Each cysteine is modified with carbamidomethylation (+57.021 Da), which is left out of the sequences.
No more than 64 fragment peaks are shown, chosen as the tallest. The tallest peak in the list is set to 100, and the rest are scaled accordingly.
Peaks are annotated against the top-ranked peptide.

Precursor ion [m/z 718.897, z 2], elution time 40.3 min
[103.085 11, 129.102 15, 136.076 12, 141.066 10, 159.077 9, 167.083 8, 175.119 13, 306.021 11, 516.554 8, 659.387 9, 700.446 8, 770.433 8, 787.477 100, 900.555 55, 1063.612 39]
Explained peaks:
129.10  y1-H2O
136.08  immonium Y
141.07  b2-H2O
159.08  b2
700.45  y6
787.48  y7
900.56  y8
1063.61  y9
Match: ASAGSYISALRVNK (90%)
Modifications: none | Monoisotopic mass: 1435.7783 Da | Backbone bonds with an ion: 5 of 13 | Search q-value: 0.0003 | Protein's organism: Homo sapiens | Measured neutral mass: 1435.779 Da | Residues whose order the peaks leave open: A1-S2, A3-S5, A9-K14

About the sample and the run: The sample was prepared from Homo sapiens. Conditions of this sample: run type: fraction series; material: kidney cortex biopsy, pooled; fraction: gel slice 20. The digesting enzyme was trypsin. The experiment used Q Exactive HF as its mass spectrometer.